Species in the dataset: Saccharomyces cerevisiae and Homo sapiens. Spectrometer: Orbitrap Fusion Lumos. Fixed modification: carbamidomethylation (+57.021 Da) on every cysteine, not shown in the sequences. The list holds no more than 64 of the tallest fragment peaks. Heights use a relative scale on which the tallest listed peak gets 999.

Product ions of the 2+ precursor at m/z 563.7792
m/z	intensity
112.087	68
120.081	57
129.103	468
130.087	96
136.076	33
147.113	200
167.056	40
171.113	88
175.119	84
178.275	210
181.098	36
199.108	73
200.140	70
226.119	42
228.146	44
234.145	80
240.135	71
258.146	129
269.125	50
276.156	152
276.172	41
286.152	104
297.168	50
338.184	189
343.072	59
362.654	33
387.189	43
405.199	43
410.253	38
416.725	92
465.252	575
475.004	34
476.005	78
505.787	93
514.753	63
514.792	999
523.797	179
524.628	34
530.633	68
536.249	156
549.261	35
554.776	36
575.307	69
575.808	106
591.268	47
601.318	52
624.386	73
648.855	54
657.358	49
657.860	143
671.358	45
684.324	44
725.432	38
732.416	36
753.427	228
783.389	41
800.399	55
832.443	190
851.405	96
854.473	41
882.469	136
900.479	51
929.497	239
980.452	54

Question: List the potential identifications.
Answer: RAS(ph)LTLEEK (confident, 98%)

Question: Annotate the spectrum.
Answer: 147.113 is y1 | 276.156 is y2 | 405.199 is y3 | 732.416 is y6 | 228.146 is b2 | 851.405 is b7 | 980.452 is b8 | 129.103 is y1-H2O | 130.087 is y1-NH3 | 258.146 is y2-H2O | 387.189 is y3-H2O | 601.318 is y5-H2O | 297.168 is b3-H3PO4 | 410.253 is b4-H3PO4 | 591.268 is b5-H2O | 624.386 is b6-H3PO4 | 753.427 is b7-H3PO4 | 882.469 is b8-H3PO4 | 514.792 is precursor-H3PO4++ | 554.776 is precursor-H2O++ | 112.087 is Imm-R-NH3

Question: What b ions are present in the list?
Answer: b2, b7 and b8.